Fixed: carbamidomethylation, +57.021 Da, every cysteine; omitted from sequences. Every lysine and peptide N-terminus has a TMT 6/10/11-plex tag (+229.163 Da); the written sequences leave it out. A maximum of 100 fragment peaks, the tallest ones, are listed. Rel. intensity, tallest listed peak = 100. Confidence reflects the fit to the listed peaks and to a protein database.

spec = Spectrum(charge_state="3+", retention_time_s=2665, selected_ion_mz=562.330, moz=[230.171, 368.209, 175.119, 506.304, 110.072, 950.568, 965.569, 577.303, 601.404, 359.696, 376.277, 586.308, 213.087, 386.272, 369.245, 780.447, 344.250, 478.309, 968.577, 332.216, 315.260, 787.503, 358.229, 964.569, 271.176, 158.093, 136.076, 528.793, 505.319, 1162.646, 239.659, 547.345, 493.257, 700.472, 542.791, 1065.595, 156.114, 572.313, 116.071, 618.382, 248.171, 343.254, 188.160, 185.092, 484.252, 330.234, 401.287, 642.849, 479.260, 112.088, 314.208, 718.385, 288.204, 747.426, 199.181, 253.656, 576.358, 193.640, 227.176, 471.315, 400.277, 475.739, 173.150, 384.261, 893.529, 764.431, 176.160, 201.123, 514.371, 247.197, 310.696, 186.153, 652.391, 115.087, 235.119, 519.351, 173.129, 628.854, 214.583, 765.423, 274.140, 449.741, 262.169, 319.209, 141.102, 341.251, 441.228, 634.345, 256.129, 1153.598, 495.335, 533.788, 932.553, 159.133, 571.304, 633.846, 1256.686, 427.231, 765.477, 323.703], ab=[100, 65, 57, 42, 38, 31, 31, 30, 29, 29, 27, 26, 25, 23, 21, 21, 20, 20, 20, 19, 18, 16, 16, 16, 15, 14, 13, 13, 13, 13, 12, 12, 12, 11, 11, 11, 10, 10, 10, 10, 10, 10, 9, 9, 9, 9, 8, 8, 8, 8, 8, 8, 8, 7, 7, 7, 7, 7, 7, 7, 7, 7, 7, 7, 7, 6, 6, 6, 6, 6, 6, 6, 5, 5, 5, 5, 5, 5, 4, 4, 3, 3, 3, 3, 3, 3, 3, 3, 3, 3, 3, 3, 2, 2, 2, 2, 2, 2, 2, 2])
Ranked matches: {"RHPDYSVSLLLR": "secure"}
PTMs: only the fixed ones
Monoisotopic mass: 1683.9623 Da
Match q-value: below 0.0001
Protein: Albumin (Alb, P07724)
Position in protein: 361-372
Organism: Mus musculus
Observed mass: 1683.968 Da
Order not shown by the fragments: none
Ion assignments:
| m/z | ion |
|---|---|
| 230.171 | cleaved tag |
| 368.209 | b4^2+ |
| 175.119 | y1 |
| 506.304 | b2-17 |
| 110.072 | H immonium |
| 950.568 | y8 |
| 577.303 | b8-18^2+ |
| 601.404 | y5 |
| 359.696 | b4-17^2+ |
| 586.308 | b8^2+ |
| 213.087 | int. PD |
| 386.272 | b1 |
| 787.503 | y7 |
| 271.176 | y2-17 |
| 158.093 | y1-17 |
| 136.076 | Y immonium |
| 505.319 | b2-18 |
| 1162.646 | y10 |
| 493.257 | b6^2+ |
| 700.472 | y6 |
| 542.791 | b7^2+ |
| 1065.595 | y9 |
| 185.092 | int. PD-28 |
| 484.252 | b6-18^2+ |
| 401.287 | y3 |
| 642.849 | b9^2+ |
| 112.088 | R-17 immonium |
| 314.208 | int. SLL |
| 718.385 | b4-17 |
| 288.204 | y2 |
| 747.426 | b11-17^2+ |
| 199.181 | int. LL-28 |
| 253.656 | b2-17^2+ |
| 193.640 | b1^2+ |
| 227.176 | int. LL |
| 384.261 | y3-17 |
| 201.123 | int. SL |
| 514.371 | y4 |
| 310.696 | b3^2+ |
| 235.119 | int. HP |
| 173.129 | int. SL-28 |
| 274.140 | int. SVS |
| 449.741 | b5^2+ |
| 262.169 | b2^2+ |
| 441.228 | b5-17^2+ |
| 634.345 | b9-18^2+ isotope |
| 256.129 | int. SVS-18 |
| 1153.598 | b8-18 |
| 495.335 | a2 |
| 533.788 | b7-18^2+ |
| 932.553 | y8-18 |
| 633.846 | b9-18^2+ |

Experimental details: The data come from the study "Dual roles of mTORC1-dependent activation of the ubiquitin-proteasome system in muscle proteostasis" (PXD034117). Sample from Mus musculus. Conditions of this sample: material: skeletal muscle. The proteins underwent trypsin digestion. The instrument was Q Exactive HF.